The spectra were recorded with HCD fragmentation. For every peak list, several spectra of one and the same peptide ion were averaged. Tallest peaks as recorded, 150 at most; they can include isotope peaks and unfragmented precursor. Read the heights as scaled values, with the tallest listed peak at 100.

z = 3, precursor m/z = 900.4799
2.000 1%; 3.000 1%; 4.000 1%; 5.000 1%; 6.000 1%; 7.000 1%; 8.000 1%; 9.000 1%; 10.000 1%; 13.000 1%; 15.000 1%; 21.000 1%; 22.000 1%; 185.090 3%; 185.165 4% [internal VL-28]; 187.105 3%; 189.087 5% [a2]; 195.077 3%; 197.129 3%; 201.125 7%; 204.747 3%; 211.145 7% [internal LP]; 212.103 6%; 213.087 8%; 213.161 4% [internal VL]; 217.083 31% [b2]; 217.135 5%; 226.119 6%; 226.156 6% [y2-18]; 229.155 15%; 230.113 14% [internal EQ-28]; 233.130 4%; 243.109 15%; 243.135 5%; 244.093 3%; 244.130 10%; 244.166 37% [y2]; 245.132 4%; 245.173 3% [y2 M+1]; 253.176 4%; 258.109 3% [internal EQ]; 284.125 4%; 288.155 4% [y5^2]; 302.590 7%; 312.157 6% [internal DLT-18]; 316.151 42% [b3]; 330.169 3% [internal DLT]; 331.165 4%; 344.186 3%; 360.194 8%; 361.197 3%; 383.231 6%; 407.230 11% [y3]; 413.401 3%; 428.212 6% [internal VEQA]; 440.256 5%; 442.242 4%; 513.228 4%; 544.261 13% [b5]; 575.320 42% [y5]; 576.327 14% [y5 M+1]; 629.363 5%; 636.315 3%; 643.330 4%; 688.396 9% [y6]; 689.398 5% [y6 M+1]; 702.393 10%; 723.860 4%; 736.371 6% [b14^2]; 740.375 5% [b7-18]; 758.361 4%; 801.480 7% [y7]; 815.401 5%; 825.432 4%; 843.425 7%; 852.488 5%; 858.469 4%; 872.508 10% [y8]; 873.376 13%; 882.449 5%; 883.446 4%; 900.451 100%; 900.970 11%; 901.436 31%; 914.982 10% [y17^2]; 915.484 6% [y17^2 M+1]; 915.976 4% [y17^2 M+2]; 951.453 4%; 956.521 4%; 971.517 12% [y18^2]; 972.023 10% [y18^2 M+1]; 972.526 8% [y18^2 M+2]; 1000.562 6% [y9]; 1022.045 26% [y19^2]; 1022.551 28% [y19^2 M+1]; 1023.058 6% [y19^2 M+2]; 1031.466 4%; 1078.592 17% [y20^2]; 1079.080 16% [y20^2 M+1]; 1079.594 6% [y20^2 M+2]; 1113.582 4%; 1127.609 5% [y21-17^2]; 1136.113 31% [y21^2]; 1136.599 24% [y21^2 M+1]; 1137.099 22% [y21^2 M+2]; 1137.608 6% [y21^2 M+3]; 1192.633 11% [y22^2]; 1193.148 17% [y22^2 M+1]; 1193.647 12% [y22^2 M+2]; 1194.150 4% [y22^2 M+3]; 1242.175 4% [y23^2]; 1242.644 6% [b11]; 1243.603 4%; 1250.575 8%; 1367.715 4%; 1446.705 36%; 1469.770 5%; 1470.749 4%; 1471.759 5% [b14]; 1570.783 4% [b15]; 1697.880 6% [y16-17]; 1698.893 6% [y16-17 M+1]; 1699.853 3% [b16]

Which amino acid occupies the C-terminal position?
Residue: lysine (K).

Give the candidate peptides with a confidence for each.
* TDVLDLTINTRGGDVEQALLPAYPK, probability 99%

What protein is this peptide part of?
Membrane protein insertase YidC (yidC, P25714), residues 65 to 89.

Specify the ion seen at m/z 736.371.
It is b14^2 at m/z 736.371: the first 14 residues (TDVLDLTINTRGGD), charge 2+.

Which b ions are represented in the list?
b2, b3, b5, b11, b14, b15 and b16.

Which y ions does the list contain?
y2, y3, y5, y6, y7, y8, y9, y17, y18, y19, y20, y21, y22 and y23.